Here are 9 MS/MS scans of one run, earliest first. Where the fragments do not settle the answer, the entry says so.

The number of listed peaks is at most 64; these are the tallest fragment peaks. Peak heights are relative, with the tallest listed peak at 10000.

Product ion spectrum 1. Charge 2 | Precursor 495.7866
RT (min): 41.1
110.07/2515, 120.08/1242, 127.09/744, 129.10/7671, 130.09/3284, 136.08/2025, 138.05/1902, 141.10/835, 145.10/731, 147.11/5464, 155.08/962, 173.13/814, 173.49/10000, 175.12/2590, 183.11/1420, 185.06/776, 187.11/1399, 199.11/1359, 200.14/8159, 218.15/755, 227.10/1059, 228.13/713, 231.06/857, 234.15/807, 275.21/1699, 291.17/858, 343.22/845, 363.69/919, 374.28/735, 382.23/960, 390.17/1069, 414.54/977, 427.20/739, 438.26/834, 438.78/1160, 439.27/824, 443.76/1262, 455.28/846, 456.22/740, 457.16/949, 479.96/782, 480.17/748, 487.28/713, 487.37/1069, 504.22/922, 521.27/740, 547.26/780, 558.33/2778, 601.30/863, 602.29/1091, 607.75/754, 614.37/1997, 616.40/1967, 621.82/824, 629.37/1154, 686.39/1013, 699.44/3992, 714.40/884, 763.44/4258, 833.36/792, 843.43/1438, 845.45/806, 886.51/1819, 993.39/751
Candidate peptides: {"NLM(+15.99)EIVKK": "99%"}
Modifications: oxidation on M3
Chemical formula: C43H79N11O13S
Measured neutral mass: 989.559 Da
Fragment annotation:
- 200.14: a2
- 129.10: y1-H2O
- 147.11: y1
- 763.44: y6
- 699.44: y6-CH4SO
- 130.09: y1-NH3
- 616.40: y5
- 275.21: y2
- 487.37: y4
- 390.17: internal LM(+15.99)E
- 382.23: y6++
- 504.22: b4
- 374.28: y3
- 228.13: b2
- 487.28: p-NH3++

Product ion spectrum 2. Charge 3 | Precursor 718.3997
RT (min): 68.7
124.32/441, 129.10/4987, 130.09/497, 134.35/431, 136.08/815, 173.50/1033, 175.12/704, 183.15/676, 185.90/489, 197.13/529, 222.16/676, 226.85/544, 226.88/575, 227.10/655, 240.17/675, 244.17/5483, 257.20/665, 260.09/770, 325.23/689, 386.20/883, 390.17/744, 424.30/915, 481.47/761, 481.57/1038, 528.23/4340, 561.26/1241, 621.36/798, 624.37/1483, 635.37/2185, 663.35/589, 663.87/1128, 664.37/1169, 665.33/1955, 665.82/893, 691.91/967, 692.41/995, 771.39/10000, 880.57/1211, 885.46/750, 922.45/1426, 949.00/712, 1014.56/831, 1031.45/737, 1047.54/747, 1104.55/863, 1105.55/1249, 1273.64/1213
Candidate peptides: {"KKPVKVEAPEYIPISDDPK": "90%"}
Modifications: none
Chemical formula: C99H161N23O30
Measured neutral mass: 2152.177 Da
Fragment annotation:
- 771.39: y7
- 244.17: y2
- 129.10: b2++
- 528.23: internal PISDD
- 635.37: b11++
- 624.37: internal PVKVEA
- 561.26: y5
- 1273.64: y11
- 880.57: b8
- 692.41: b12++ isotope
- 691.91: b12++
- 386.20: y7++
- 136.08: immonium Y
- 1047.54: y9
- 390.17: internal PEY
- 949.00: y17++
- 325.23: internal KPV
- 240.17: b2-NH3
- 257.20: b2
- 227.10: internal PE
- 197.13: internal PV
- 130.09: y1-NH3

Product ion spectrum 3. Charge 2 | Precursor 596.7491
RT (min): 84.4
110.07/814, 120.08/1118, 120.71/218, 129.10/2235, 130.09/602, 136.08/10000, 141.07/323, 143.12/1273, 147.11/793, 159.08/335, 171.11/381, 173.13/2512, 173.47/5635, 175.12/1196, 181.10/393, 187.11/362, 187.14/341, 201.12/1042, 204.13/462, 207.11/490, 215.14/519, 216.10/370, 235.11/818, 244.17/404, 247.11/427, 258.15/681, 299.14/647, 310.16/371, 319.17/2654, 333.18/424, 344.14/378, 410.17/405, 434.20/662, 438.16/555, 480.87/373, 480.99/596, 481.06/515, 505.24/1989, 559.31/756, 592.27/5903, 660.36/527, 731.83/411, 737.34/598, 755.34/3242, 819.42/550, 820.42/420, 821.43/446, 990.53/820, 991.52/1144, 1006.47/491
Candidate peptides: {"(-17.03)-QYYYSADGSR": "99%"}
Modifications: cyclisation to pyroglutamate on the N-terminus
Chemical formula: C53H69N13O19
Measured neutral mass: 1191.484 Da
Fragment annotation:
- 136.08: immonium Y
- 592.27: y6
- 755.34: y7
- 319.17: y3
- 505.24: y5
- 175.12: y1
- 434.20: y4
- 737.34: y7-H2O
- 438.16: b3
- 247.11: a2
- 410.17: a3
- 159.08: internal SA
- 141.07: internal SA-H2O

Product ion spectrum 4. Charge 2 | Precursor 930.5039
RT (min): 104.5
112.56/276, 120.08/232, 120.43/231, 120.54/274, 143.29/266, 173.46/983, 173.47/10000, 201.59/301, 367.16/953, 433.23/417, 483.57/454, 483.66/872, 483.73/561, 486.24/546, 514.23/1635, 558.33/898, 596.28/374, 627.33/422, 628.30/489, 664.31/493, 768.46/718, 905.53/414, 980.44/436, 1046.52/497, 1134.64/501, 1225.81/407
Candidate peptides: {"(-17.03)-QPSAFIVTQHPLPNTVK": "90%"}
Modifications: cyclisation to pyroglutamate on the N-terminus
Chemical formula: C86H134N22O24
Measured neutral mass: 1858.993 Da
Fragment annotation:
- 514.23: b5
- 367.16: b4
- 558.33: y5
- 768.46: y7
- 486.24: a5
- 1134.64: y10
- 627.33: b6
- 905.53: y8
- 120.08: immonium F

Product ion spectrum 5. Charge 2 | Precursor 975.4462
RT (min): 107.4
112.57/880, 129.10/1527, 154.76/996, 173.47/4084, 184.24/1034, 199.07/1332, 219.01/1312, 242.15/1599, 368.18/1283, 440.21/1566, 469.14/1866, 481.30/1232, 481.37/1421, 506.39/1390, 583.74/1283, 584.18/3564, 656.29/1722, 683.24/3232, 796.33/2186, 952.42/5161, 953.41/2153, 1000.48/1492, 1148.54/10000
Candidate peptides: {"ESLQDTQPVGVLVDC(+58.01)C(+58.01)K": "90%"}
Modifications: carboxymethylation on C15 and carboxymethylation on C16
Chemical formula: C80H132N20O32S2
Measured neutral mass: 1948.878 Da
Fragment annotation:
- 1148.54: y10
- 952.42: y8
- 584.18: y4
- 683.24: y5
- 796.33: y6
- 469.14: y3
- 656.29: b6-H2O
- 242.15: internal LQ
- 440.21: b4-H2O
- 129.10: y1-H2O
- 199.07: b2-H2O

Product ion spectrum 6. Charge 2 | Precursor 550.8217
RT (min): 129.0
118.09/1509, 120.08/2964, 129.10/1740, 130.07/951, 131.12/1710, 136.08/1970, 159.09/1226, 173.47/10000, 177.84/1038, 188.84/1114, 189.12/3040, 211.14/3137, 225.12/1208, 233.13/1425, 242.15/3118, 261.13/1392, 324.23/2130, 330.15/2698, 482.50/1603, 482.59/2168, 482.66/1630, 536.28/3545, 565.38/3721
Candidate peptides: {"LQPLLPYSAV": "90%"}
Modifications: none
Chemical formula: C53H85N11O14
Measured neutral mass: 1099.629 Da
Fragment annotation:
- 565.38: b5
- 536.28: y5
- 242.15: b2
- 189.12: y2
- 324.23: internal PLL
- 136.08: immonium Y
- 118.09: y1
- 225.12: b2-NH3

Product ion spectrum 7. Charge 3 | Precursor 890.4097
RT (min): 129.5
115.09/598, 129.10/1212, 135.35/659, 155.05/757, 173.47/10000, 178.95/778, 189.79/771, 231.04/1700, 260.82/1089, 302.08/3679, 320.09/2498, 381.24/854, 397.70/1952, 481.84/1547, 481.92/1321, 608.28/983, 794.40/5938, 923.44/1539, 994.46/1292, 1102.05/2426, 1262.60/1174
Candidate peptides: {"C(+58.01)SAFPLEQEADLIEAAEPGGPHSSR": "60%"}
Measured neutral mass: 2668.207 Da
Fragment annotation:
- 794.40: y8
- 302.08: b3-H2O
- 320.09: b3
- 397.70: y8++
- 231.04: b2-H2O
- 923.44: y9

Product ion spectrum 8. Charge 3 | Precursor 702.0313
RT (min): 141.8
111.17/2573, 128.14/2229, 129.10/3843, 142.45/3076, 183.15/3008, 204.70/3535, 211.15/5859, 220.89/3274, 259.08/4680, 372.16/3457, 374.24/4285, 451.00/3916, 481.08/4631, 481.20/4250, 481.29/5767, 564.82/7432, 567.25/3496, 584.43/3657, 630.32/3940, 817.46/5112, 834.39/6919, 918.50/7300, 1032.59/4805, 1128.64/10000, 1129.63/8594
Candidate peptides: {"AAPC(+58.01)IYWLPLTDSQIVQK": "60%"}
Measured neutral mass: 2103.072 Da
Fragment annotation:
- 1128.64: y10
- 564.82: y10++
- 918.50: y8
- 834.39: internal PC(+58.01)IYWL
- 817.46: y7
- 374.24: y3
- 129.10: y1-H2O
- 372.16: internal PC(+58.01)I

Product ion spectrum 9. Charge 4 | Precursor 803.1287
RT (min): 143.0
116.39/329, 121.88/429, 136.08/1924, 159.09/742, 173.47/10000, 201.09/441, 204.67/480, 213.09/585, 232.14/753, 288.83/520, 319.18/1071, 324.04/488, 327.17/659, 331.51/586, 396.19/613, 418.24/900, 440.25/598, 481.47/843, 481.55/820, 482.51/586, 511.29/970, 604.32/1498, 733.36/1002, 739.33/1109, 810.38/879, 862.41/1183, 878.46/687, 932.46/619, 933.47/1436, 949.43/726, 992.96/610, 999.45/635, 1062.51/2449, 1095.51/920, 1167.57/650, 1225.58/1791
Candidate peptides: {"KSDLFQDDLYPDTAGPEAALEAEEWVSGR": "90%"}
Modifications: none
Chemical formula: C141H209N35O51
Measured neutral mass: 3208.486 Da
Fragment annotation:
- 1062.51: b9
- 136.08: immonium Y
- 1225.58: b10
- 604.32: y5
- 862.41: y7
- 319.18: y3
- 733.36: y6
- 418.24: y4
- 232.14: y2
- 159.09: immonium W
- 949.43: b8
- 327.17: internal TAGP
- 992.96: y19++

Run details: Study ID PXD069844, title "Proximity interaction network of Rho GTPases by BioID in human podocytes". The sample under study is from Homo sapiens. Conditions of this sample: material: immortalized podocytes, streptavidin pulldown; treatment: BioID bait Cdc42; genotype: wild type. Protein digestion was performed with trypsin. MS used: Orbitrap Fusion.